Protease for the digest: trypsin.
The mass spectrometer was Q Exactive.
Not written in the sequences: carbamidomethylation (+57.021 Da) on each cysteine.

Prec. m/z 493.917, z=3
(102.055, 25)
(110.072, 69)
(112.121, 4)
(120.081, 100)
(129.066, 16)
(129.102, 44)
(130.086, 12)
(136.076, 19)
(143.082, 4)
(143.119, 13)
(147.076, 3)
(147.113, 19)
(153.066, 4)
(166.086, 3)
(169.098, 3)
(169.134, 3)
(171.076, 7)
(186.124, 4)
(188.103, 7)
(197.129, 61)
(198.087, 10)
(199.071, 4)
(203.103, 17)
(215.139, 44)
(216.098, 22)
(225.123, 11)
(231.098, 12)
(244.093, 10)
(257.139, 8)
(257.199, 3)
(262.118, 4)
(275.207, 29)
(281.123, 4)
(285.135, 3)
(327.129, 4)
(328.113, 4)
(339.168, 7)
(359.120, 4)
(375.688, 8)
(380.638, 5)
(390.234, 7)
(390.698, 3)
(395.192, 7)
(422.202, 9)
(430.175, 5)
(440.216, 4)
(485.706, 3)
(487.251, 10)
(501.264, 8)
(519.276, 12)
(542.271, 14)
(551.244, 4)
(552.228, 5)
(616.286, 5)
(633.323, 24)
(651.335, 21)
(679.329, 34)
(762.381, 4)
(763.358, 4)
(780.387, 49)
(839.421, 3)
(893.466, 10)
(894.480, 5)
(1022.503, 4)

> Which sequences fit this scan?
ELNTEIFNEDKK (prob. 0.99)

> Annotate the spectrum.
120.081	immonium F
780.387	y6
215.139	a2
129.102	y1-H2O
275.207	y2
102.055	a1
633.323	y5
216.098	internal-NT
147.113	y1
203.103	internal-TE-CO
130.086	y1-NH3
231.098	internal-TE
519.276	y4
225.123	b2-H2O
244.093	internal-NE
893.466	y7
198.087	internal-NT-H2O
501.264	y4-H2O
188.103	internal-NT-CO
390.234	y3
339.168	b3-H2O
762.381	y6-H2O
262.118	internal-FN
359.120	internal-NED
763.358	y6-NH3
440.216	b4-H2O
257.199	y2-H2O
390.698	y6++

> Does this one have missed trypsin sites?
1: after K11.

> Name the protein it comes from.
Sodium:dicarboxylate symporter (TPE_2010, S6A8V4, Treponema pedis), residues 450 to 461.